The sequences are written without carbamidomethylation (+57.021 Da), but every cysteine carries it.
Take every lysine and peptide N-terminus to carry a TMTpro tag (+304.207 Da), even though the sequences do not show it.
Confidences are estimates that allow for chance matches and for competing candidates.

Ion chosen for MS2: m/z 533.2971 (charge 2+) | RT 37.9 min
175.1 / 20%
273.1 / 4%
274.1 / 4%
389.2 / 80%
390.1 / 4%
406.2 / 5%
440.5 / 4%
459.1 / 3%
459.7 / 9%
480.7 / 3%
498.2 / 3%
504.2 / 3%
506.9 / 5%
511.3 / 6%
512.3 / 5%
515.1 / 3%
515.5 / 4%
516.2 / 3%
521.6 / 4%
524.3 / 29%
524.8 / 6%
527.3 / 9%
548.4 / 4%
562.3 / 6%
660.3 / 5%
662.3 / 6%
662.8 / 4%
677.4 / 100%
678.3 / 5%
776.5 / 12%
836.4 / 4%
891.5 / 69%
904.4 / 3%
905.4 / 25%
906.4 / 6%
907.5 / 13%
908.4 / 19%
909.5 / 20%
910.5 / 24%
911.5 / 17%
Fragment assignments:
- 175.1: y1
- 389.2: y3
- 504.2: y4
- 660.3: y6
- 406.2: b1
- 562.3: b3
- 677.4: b4
- 776.5: b5
- 891.5: b6
- 273.1: y2-NH3
- 524.3: precursor-H2O++
- 390.1: y3 isotope
- 678.3: b4 isotope
Putative IDs:
  TGVDVDR, 0.98
Molecular formula: C38[13C]7H77N11[15N]2O16
Calculated mass: 1064.5787 Da
Backbone bonds with an ion: 5 of 6
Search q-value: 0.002
Protein match: non-specific serine/threonine protein kinase (KY5_2389c, A0A291Q7F2)
Species: Streptomyces formicae
Precursor neutral mass: 1064.580 Da
Order not fixed by the main ion series: G2-V3

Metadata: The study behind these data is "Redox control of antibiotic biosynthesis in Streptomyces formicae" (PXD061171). The sample was obtained from Streptomyces formicae. Conditions of this sample: material: whole-cell biomass; medium: SFM agar; time: 5 days growth. Digestion of the proteins employed trypsin. Instrument used: Orbitrap Eclipse. Fragmentation used: CID. Fragments were measured at unit resolution, so match them within 0.5 m/z.